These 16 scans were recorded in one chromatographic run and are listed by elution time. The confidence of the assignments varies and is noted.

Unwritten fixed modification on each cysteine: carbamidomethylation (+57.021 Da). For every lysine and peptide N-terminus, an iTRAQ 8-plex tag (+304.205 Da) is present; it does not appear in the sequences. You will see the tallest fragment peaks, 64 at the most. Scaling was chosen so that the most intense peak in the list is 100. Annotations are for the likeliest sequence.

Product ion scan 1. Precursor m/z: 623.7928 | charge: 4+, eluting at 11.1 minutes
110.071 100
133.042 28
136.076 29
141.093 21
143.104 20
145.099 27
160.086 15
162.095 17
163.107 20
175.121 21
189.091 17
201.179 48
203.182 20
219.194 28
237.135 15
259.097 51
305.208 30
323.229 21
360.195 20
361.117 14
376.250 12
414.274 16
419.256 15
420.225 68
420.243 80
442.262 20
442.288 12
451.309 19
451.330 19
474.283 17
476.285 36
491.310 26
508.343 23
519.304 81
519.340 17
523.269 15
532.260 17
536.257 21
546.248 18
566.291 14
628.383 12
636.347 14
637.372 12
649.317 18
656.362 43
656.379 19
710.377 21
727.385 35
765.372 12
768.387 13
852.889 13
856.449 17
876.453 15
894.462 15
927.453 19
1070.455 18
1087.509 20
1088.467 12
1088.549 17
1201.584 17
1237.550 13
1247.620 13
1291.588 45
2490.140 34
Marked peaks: 175.121 [y1 +R], 476.285 [y4 +SIT], 727.385 [y6 +NH], 927.453 [y8 +AE], 1087.509 [y9 +C], 852.889 [y15^2+], 420.243 [b1 +D], 519.304 [b2 +V], 656.362 [b3 +H], 546.248 [b7^2+], 1291.588 [b9 +AE], 1070.455 [y9-NH3], 491.310 [a2], 628.383 [a3], 361.117 [int(CAE)], 110.071 [H immonium], 133.042 [C(cam) immonium]
Rank 1: DVHMGSCAELCAENHSITR selected as M+1
Match probability: 99%
Residues the ladder does not order: G5-C7, A8-E9, A12-E13, N14-H15, S16-T18

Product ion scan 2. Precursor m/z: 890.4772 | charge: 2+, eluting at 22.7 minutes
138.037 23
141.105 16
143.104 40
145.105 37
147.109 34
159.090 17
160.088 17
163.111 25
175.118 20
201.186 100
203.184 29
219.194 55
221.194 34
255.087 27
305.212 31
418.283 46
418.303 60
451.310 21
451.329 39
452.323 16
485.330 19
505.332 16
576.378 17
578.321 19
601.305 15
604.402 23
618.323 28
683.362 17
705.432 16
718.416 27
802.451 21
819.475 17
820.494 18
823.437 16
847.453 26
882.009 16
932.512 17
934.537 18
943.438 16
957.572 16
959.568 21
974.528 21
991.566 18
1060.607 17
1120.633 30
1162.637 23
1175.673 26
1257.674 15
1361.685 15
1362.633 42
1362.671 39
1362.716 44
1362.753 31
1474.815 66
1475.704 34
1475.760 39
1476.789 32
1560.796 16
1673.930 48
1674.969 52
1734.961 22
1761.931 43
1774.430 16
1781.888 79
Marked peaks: 175.118 [y1 +R], 618.323 [y5], 1362.633 [y12], 418.303 [b1 +L], 505.332 [b2 +S], 705.432 [b4 +SI], 819.475 [b5 +N], 1162.637 [b8 +VEN(deam)], 601.305 [y5-NH3], 943.438 [y8-H2O], 802.451 [b5-NH3], 305.212 [cleaved tag]
Rank 1: LSSINVEN(deam)VETNR
Match probability: 60%

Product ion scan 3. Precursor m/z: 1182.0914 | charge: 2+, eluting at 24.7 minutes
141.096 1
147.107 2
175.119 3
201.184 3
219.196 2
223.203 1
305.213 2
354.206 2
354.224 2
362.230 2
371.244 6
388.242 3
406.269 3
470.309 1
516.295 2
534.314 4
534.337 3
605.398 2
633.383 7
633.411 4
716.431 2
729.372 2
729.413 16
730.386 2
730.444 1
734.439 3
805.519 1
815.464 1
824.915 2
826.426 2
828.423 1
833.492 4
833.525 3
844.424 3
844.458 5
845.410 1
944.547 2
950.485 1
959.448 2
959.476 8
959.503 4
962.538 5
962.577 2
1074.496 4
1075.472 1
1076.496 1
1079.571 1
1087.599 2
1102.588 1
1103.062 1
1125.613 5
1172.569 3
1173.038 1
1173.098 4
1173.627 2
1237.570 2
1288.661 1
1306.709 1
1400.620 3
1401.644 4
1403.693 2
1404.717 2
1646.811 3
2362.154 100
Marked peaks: 175.119 [y1 +R], 371.244 [y3 +PV], 470.309 [y4 +V], 729.413 [y7 +GAM], 844.424 [y8 +N(deam)], 959.448 [y9 +D], 534.314 [b2 +TQ], 633.383 [b3 +V], 734.439 [b4 +T], 833.492 [b5 +V], 962.538 [b6 +E], 1125.613 [b7 +Y], 1288.661 [b8 +Y], 354.206 [y3-NH3], 516.295 [b2-H2O], 716.431 [b4-H2O], 944.547 [b6-H2O], 605.398 [a3], 1172.569 [prec-NH3^2+], 305.213 [cleaved tag]
Rank 1: TQVTVEYYNDN(deam)GAMVPVR selected as M+2
Match probability: 90%
Residues the ladder does not order: T1-Q2, G12-M14, P16-V17

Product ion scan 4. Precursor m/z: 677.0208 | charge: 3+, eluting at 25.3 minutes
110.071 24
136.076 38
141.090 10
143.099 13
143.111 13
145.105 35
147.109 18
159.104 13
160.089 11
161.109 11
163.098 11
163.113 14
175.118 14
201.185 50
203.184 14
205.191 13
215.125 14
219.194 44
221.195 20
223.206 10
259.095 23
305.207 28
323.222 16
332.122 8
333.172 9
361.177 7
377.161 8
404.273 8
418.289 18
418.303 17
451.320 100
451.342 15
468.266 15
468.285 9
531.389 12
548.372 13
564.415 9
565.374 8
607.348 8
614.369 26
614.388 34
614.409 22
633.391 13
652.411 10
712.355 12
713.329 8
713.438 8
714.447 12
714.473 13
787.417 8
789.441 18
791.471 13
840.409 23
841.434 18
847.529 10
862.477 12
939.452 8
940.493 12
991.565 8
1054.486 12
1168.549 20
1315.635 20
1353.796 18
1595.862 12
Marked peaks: 451.320 [y1 +K], 614.388 [y2 +Y], 713.438 [y3 +V], 468.285 [b1 +Y], 712.355 [b3 +ED], 840.409 [b4 +Q], 1054.486 [b6 +VD], 1168.549 [b7 +N], 1315.635 [b8 +F], 136.076 [Y immonium], 714.447 [y3 isotope]
Rank 1: YEDQVDNFVYK selected as M+1
Match probability: 90%
Other possibilities: YEDQVDN(deam)FVYK (10%)
A deamidated peptide is hard to tell from a heavier isotope of the unmodified one.
Residues the ladder does not order: E2-D3, V5-D6

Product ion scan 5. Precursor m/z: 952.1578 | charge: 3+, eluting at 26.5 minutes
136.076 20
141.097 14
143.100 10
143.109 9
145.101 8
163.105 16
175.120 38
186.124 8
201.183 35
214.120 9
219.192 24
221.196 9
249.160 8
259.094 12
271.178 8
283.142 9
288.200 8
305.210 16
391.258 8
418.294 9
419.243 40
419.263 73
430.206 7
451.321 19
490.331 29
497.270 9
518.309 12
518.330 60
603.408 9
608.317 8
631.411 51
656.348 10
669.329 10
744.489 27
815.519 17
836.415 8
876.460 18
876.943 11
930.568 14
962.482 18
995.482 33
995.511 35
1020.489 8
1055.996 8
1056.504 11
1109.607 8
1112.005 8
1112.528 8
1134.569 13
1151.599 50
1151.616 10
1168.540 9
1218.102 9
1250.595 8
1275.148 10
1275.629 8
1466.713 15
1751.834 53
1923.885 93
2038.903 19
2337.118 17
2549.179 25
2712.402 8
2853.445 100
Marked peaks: 175.120 [y1 +R], 288.200 [y2 +I], 995.482 [y8], 1151.599 [y9 +R], 669.329 [y11^2+ +AD], 1466.713 [y12 +E], 1751.834 [y15 +GVE], 1923.885 [y17 +GD], 2038.903 [y18 +N(deam)], 1112.005 [y20^2+ +IA], 1168.540 [y21^2+ +I], 1218.102 [y22^2+ +V], 419.263 [b1 +N], 518.330 [b2 +V], 631.411 [b3 +I], 744.489 [b4 +I], 815.519 [b5 +A], 930.568 [b6 +N(deam)], 271.178 [y2-NH3], 1134.569 [y9-NH3], 2549.179 [b21-NH3], 391.258 [a1], 490.331 [a2], 603.408 [a3], 2853.445 [prec], 259.094 [int(EE)], 136.076 [Y immonium]
Rank 1: NVIIAN(deam)GDGVEEADRPNEGFYIR selected as M+1
Match probability: 90%
Residues the ladder does not order: G7-D8, G9-E11, A13-D14, P16-Y21

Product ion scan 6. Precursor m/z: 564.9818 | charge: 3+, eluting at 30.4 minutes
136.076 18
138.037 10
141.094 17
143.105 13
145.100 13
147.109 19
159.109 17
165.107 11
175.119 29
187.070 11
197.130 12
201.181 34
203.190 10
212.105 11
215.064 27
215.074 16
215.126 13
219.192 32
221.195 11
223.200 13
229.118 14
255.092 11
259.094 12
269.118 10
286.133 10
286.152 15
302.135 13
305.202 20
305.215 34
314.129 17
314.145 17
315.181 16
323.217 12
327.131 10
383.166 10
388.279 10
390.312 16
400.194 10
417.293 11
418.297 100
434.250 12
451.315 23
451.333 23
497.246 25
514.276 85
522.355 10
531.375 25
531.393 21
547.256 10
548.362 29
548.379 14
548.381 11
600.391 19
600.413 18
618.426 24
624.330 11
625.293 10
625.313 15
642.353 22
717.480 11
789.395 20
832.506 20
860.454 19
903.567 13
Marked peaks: 175.119 [y1 +R], 514.276 [y4 +PNQ], 789.395 [y6 +FQ], 860.454 [y7 +A], 418.297 [b1 +L], 531.375 [b2 +L], 717.480 [b4 +SV], 832.506 [b5 +D], 286.152 [y2-NH3], 400.194 [y3-NH3], 497.246 [y4-NH3], 625.313 [y5-NH3], 600.413 [b3-H2O], 302.135 [int(SVD)]
Rank 1: LLSVDAFQPNQR selected as M+1
Match probability: 95%
Residues the ladder does not order: S3-V4, F7-Q8, P9-Q11

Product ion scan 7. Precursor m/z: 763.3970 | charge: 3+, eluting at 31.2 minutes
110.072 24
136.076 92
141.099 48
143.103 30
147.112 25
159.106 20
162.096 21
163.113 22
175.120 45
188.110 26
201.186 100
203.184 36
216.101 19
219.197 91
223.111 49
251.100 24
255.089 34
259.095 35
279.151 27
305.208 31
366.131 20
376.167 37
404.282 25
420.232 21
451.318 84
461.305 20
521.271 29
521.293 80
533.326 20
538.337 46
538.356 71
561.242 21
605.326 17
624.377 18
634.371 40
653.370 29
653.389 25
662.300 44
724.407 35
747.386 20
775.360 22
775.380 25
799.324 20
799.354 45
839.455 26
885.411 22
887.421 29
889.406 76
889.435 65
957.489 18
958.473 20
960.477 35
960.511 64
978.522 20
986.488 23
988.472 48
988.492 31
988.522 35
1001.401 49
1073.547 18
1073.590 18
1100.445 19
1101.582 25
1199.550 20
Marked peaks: 451.318 [y1 +K], 538.356 [y2 +S], 653.370 [y3 +D], 420.232 [y5^2+ +EG], 885.411 [y13^2+], 404.282 [b1 +V], 839.455 [b5], 1073.547 [b7 +SF]
Rank 1: VNSSFSFNFNEGDSK selected as M+1
Match probability: 45%

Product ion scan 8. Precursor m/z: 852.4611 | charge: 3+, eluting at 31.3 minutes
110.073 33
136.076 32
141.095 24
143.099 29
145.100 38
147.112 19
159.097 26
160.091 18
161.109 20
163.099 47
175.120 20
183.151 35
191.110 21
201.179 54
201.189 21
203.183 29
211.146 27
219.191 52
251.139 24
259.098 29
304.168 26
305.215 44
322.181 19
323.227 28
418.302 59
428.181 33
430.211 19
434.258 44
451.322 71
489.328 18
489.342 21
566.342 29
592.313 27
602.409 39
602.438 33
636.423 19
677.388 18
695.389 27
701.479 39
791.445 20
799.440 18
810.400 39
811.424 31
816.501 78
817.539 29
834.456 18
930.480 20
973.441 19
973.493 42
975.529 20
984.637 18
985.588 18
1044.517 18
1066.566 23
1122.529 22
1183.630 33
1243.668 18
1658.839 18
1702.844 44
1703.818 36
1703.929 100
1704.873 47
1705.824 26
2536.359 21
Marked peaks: 451.322 [y1 +K], 566.342 [y2 +D], 695.389 [y3 +E], 810.400 [y4 +N(deam)], 973.493 [y5 +Y], 1183.630 [y7 +PL], 592.313 [y7^2+], 418.302 [b1 +L], 489.328 [b2 +A], 602.409 [b3 +I], 701.479 [b4 +V], 816.501 [b5 +D], 1243.668 [b10], 677.388 [y3-H2O], 136.076 [Y immonium]
Rank 1: LAIVDPASGDQPLYN(deam)EDK selected as M+1
Match probability: 90%
Residues the ladder does not order: P6-D10, P12-L13

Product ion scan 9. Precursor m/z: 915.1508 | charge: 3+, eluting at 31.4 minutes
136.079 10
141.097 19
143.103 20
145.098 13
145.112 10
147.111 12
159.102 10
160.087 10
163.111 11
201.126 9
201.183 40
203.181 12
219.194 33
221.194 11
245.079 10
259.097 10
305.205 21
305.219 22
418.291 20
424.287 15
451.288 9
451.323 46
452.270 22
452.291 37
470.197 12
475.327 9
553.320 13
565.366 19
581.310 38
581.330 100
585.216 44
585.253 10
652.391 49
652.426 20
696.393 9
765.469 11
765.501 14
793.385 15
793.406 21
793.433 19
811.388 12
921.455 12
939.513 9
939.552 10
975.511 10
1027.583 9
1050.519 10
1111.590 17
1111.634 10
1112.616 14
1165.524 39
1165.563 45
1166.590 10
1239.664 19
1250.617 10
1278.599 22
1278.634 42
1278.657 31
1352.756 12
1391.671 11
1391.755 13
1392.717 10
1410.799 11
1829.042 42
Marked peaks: 451.323 [y1 +K], 565.366 [y2 +N], 652.391 [y3 +S], 765.469 [y4 +I], 939.552 [y6 +SS], 1111.590 [y8 +GD], 1239.664 [y9 +Q], 1352.756 [y10 +L], 452.291 [b1 +F], 581.330 [b2 +E], 793.406 [b4 +PN(deam)], 921.455 [b5 +Q], 1050.519 [b6 +E], 1165.524 [b7 +D], 1278.599 [b8 +L], 424.287 [a1], 553.320 [a2], 585.216 [int(PN(deam)QED)]
Rank 1: FEPN(deam)QEDLILQGDSSISNK
Match probability: 95%
Residues the ladder does not order: P3-N4, G12-D13

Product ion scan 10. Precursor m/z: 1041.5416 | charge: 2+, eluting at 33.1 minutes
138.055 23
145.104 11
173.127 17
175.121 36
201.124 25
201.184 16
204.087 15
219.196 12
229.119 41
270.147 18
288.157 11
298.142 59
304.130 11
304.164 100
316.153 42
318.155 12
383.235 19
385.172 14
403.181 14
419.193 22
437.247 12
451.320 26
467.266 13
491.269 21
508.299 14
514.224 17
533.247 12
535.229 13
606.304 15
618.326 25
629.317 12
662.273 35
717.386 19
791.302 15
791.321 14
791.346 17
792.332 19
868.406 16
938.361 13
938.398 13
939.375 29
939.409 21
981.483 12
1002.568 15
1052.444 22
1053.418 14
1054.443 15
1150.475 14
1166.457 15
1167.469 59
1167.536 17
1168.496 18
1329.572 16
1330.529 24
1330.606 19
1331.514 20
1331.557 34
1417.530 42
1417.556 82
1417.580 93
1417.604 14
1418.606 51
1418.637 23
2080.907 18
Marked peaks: 451.320 [y1 +K], 491.269 [b2 +AN(deam)], 606.304 [b3 +D], 868.406 [b5 +FD], 981.483 [b6 +L]
Rank 1: AN(deam)DFDLMYEQVK
Match probability: 30%

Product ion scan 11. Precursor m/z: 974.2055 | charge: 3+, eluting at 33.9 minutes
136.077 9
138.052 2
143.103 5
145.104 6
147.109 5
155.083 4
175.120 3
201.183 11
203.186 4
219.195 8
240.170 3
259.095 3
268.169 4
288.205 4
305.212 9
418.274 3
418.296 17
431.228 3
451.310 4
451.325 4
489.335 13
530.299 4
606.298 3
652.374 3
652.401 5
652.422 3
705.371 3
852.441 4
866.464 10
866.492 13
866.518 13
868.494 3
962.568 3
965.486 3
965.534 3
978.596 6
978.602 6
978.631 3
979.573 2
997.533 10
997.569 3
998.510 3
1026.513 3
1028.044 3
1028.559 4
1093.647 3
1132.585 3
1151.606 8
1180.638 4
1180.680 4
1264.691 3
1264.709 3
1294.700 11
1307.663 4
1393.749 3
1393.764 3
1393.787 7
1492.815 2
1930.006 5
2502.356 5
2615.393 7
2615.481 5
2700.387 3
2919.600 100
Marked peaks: 451.325 [y1 +K], 978.602 [y6], 1180.638 [y8 +SD], 1294.700 [y9 +N], 1393.764 [y10 +V], 1492.815 [y11 +V], 418.296 [b1 +I], 489.335 [b2 +A], 652.401 [b3 +Y], 866.492 [b5 +VD], 997.533 [b6 +M], 1151.606 [b8 +PG], 1264.691 [b9 +I], 2919.600 [prec], 431.228 [int(PGIY)], 530.299 [int(PGIYV)], 136.077 [Y immonium], 305.212 [cleaved tag]
Rank 1: IAYVDMPGIYVVNSDGSNLRK selected as M+1
Match probability: 99%
Residues the ladder does not order: V4-D5, P7-G8, S14-D15, G16-R20

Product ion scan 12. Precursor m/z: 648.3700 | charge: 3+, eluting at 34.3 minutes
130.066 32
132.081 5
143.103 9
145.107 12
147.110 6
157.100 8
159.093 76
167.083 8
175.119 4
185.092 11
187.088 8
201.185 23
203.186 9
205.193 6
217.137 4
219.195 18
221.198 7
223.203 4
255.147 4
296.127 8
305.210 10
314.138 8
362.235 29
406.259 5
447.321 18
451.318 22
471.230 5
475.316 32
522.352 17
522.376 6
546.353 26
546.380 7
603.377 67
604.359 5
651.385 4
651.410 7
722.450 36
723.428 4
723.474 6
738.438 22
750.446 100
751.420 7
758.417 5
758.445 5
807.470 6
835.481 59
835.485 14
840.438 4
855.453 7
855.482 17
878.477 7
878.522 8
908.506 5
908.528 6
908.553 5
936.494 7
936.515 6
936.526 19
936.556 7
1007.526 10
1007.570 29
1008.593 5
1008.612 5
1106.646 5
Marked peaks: 451.318 [y1 +K], 522.352 [y2 +A], 651.410 [y3 +E], 738.438 [y4 +S], 835.481 [y5 +P], 362.235 [b1 +G], 475.316 [b2 +L], 546.353 [b3 +A], 603.377 [b4 +G], 750.446 [b5 +F], 936.526 [b6 +W], 1007.570 [b7 +A], 1106.646 [b8 +V], 447.321 [a2], 722.450 [a5], 908.528 [a6], 167.083 [int(PS-H2O)], 185.092 [int(PS)], 159.093 [W immonium], 305.210 [cleaved tag]
Rank 1: GLAGFWAVPSEAK selected as M+2
Match probability: 90%
Residues the ladder does not order: none

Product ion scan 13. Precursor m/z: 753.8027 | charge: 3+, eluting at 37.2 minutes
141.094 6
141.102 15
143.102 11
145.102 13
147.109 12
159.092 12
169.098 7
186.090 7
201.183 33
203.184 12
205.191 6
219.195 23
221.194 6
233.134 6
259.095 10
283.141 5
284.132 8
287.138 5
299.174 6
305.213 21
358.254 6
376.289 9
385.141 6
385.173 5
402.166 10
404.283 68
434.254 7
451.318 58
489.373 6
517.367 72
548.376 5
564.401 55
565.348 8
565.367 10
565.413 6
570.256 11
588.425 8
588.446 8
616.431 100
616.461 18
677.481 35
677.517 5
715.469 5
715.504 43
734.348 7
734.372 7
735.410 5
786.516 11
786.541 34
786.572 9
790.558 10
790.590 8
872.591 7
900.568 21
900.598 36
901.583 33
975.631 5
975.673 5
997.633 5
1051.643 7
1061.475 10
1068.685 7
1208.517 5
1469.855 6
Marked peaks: 451.318 [y1 +K], 564.401 [y2 +L], 677.481 [y3 +I], 790.558 [y4 +L], 404.283 [b1 +V], 517.367 [b2 +L], 616.431 [b3 +V], 715.504 [b4 +V], 786.541 [b5 +A], 900.568 [b6 +N], 997.633 [b7 +P], 1068.685 [b8 +A], 1469.855 [b12], 1051.643 [b8-NH3], 376.289 [a1], 489.373 [a2], 588.446 [a3], 872.591 [a6], 141.102 [int(PA-CO)], 169.098 [int(PA)], 283.141 [int(ANP)], 287.138 [int(ANT)], 570.256 [int(PANTN(deam)A)], 305.213 [cleaved tag]
Rank 1: VLVVANPANTN(deam)ALILK
Match probability: 50%
Other possibilities: VLVVANPAN(deam)TNALILK (40%)
The doubt is over which residue is modified.

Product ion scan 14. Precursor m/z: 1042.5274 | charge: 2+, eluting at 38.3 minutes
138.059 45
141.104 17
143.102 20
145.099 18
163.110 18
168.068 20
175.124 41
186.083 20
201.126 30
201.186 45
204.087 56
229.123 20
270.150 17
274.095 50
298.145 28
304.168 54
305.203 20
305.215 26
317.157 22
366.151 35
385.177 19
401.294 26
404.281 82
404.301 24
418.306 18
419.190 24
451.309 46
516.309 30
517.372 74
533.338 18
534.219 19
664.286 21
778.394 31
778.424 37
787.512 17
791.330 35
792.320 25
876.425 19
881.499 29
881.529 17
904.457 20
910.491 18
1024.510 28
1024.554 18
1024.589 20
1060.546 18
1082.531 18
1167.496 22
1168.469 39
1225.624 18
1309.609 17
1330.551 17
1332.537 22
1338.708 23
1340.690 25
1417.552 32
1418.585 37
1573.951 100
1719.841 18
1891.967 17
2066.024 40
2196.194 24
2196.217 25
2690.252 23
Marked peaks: 401.294 [y3 +ILR], 516.309 [y4 +D], 778.424 [y6 +FD], 404.281 [b1 +V], 904.457 [b5], 1060.546 [b7 +GV]
Rank 1: VENQEGVMNFDDILR selected as M+1
Match probability: 40%
Other possibilities: VENQEGVMN(deam)FDDILR (25%)
A deamidated peptide is hard to tell from a heavier isotope of the unmodified one.

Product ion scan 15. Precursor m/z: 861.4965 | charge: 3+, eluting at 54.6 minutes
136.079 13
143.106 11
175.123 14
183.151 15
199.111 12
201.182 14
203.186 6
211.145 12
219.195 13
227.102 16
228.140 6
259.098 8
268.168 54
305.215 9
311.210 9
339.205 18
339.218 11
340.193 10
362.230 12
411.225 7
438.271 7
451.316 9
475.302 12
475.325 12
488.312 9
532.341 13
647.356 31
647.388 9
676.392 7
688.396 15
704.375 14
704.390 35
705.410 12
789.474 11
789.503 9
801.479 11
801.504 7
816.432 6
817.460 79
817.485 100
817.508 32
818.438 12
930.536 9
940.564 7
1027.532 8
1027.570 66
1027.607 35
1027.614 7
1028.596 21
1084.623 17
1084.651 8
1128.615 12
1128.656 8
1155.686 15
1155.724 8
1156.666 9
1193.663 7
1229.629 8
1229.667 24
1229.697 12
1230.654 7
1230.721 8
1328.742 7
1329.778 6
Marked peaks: 488.312 [y4], 688.396 [y6 +AE], 801.479 [y7 +I], 930.536 [y8 +E], 1027.570 [y9 +P], 1128.615 [y10 +T], 1229.667 [y11 +T], 1328.742 [y12 +V], 362.230 [b1 +G], 475.325 [b2 +I], 532.341 [b3 +G], 647.356 [b4 +N(deam)], 704.390 [b5 +G], 817.460 [b6 +I], 1027.607 [b8 +PL], 1084.623 [b9 +G], 1155.686 [b10 +A], 705.410 [y13-H2O^2+], 676.392 [a5], 789.474 [a6], 211.145 [int(IP)], 227.102 [int(PE)], 411.225 [int(PEIA)], 438.271 [int(PLGAV)]
Rank 1: GIGN(deam)GIPLGAVVTTPEIAEVLTR
Match probability: 99%
Residues the ladder does not order: P7-L8, A18-E19, V20-R23

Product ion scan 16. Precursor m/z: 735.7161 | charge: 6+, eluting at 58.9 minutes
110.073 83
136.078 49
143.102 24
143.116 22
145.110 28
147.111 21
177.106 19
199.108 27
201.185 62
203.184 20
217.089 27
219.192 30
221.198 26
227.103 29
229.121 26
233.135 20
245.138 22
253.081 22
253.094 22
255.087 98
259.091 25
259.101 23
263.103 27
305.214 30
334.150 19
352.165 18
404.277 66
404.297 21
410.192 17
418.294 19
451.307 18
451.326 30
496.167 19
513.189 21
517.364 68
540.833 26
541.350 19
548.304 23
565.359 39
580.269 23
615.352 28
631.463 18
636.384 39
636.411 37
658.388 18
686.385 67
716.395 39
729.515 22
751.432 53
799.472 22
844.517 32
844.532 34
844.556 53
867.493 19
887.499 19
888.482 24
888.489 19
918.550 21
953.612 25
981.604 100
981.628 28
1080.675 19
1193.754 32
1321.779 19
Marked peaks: 451.326 [y1 +K], 565.359 [y3 +GG], 751.432 [y5 +N(deam)A], 888.482 [y6 +H], 404.277 [b1 +V], 517.364 [b2 +I], 729.515 [b4 +IV], 844.556 [b5 +D], 981.604 [b6 +H], 1080.675 [b7 +V], 540.833 [b7^2+], 1193.754 [b8 +L], 953.612 [a6], 513.189 [int(PEGND)], 110.073 [H immonium], 305.214 [cleaved tag]
Rank 1: VIIVDHVLQPEGNDLFDDTGFAFDMMLLAHN(deam)AGGK
Match probability: 60%
Other possibilities: VIIVDHVLQPEGNDLFDDTGFAFDMMLLAHNAGGK selected as M+1 (15%); VIIVDHVLQPEGN(deam)DLFDDTGFAFDMMLLAHNAGGK (10%)
A deamidated peptide is hard to tell from a heavier isotope of the unmodified one.

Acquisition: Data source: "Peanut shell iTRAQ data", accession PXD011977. The analysed material came from Arachis hypogaea. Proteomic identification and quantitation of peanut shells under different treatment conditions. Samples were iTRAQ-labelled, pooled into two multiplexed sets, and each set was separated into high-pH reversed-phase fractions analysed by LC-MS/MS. Sample details: run type: fraction series; material: shell; extract: high-pH reversed-phase peptide fraction; itraq channels: mixed treatment conditions. The digesting enzyme was trypsin. Which instrument? TripleTOF 5600.